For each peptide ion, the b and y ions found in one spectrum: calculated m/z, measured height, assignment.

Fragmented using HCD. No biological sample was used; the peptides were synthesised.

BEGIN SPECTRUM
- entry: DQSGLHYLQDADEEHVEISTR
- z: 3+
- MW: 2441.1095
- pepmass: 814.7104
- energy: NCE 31
m/z|rel_int|annotation
1641.771|8|y_14
1601.671|15|b_14
1400.629|16|y_12
1343.586|9|b_12
1214.565|16|y_10
1099.538|12|y_9
1056.503|10|y_18++
1042.495|8|b_9
971.451|33|y_16++
970.495|19|y_8
914.437|14|b_8
902.921|17|y_15++
841.453|54|y_7
821.389|20|y_14++
801.353|22|b_7
764.847|11|y_13++
704.394|76|y_6
700.818|14|y_12++
643.305|25|y_11++
638.289|22|b_6
605.325|100|y_5
501.230|8|b_5
485.751|9|y_8++
476.283|33|y_4
421.230|51|y_7++
388.146|8|b_4
363.199|21|y_3
244.093|35|b_2
175.119|24|y_1
END SPECTRUM

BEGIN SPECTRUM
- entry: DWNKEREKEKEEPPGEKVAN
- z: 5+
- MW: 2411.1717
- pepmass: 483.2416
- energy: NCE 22
m/z|rel_int|annotation
801.381|4|b_12++
714.378|6|y_7
704.012|4|b_17+++
661.313|7|b_16+++
618.299|23|b_15+++
617.325|35|y_6
599.309|5|y_11++
566.941|100|b_13+++
560.304|16|y_5
535.262|14|y_10++
534.590|38|b_12+++
528.602|4|y_14+++
431.261|11|y_4
357.693|3|y_7++
302.114|1|b_2
204.098|2|y_2
133.061|21|y_1
END SPECTRUM

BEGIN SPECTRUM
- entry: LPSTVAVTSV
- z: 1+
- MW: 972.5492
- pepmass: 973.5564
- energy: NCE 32
m/z|rel_int|annotation
860.472|5|y_9
856.477|4|b_9
769.445|12|b_8
668.398|40|b_7
569.329|100|b_6
498.292|45|b_5
476.271|2|y_5
405.234|2|y_4
399.224|34|b_4
306.166|8|y_3
298.176|9|b_3
211.144|14|b_2
205.118|7|y_2
END SPECTRUM

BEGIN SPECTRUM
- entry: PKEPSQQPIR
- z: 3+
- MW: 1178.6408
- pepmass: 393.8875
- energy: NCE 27
m/z|rel_int|annotation
825.458|2|y_7
795.400|1|b_7
667.341|6|b_6
641.373|4|y_5
541.801|3|y_9++
539.282|3|b_5
513.314|21|y_4
413.233|2|y_7++
398.203|6|b_7++
385.256|100|y_3
355.198|8|b_3
334.174|12|b_6++
288.203|4|y_2
270.145|4|b_5++
226.629|1|b_4++
226.155|5|b_2
193.132|10|y_3++
175.119|13|y_1
END SPECTRUM

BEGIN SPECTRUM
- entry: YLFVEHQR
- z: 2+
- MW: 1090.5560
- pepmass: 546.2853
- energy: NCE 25
m/z|rel_int|annotation
928.500|6|y_7
917.452|2|b_7
815.416|100|y_6
789.393|4|b_6
668.347|39|y_5
652.334|2|b_5
569.279|36|y_4
523.292|3|b_4
464.754|30|y_7++
440.236|16|y_3
424.223|17|b_3
408.212|86|y_6++
334.677|4|y_5++
303.178|8|y_2
285.143|1|y_4++
277.155|45|b_2
175.119|4|y_1
END SPECTRUM